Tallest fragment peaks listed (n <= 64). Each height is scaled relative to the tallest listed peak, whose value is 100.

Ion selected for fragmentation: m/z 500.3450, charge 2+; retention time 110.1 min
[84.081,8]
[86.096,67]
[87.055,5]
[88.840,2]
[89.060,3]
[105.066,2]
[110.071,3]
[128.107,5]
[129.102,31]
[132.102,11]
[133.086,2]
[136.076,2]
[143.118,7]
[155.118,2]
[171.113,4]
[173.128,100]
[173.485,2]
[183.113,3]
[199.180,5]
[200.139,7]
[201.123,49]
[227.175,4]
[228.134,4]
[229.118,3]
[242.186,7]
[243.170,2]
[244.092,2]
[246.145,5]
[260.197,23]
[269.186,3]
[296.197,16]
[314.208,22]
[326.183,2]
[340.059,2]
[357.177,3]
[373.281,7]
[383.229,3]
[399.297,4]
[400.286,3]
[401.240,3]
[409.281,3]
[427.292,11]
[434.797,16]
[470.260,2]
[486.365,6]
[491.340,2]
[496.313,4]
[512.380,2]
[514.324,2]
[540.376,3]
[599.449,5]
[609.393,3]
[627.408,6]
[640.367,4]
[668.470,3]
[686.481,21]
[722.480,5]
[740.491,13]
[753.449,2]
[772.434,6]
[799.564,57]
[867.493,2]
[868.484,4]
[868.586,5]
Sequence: SILSLLIKL (confident, 99%)
Modifications: none | Monoisotopic mass: 998.6740 Da | Precursor error: +1.5 ppm | Bonds covered: 7 of 8 | Organism: Homo sapiens | Neutral mass: 998.675 Da
Annotated peaks: 132.102 [y1], 260.197 [y2], 373.281 [y3], 486.365 [y4], 599.449 [y5], 686.481 [y6], 799.564 [y7], 400.286 [y7^2], 201.123 [b2], 314.208 [b3], 401.240 [b4], 514.324 [b5], 627.408 [b6], 740.491 [b7], 868.586 [b8], 434.797 [b8^2], 242.186 [y2-18], 243.170 [y2-17], 668.470 [y6-18], 183.113 [b2-18], 296.197 [b3-18], 383.229 [b4-18], 496.313 [b5-18], 609.393 [b6-18], 722.480 [b7-18], 173.128 [a2], 491.340 [p-18^2], 199.180 [int IL-28], 227.175 [int IL], 427.292 [int ILSL], 84.081 [Imm-K-17], 86.096 [Imm-L/I]

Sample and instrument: Species of origin: Homo sapiens. Experimental condition: run type: fraction series; strain: SK-N-MC expressing HLA-A*02:01; material: cells; health: Ewing sarcoma; treatment: interferon gamma; dose: 100 IU/mL; time: 24 h; extract: HLA class I peptides (bb7.2 immunoprecipitation); fraction: 9. No digest: the peptides were measured without adding a protease. The mass spectrometer used was Orbitrap Fusion, with HCD as the fragmentation method.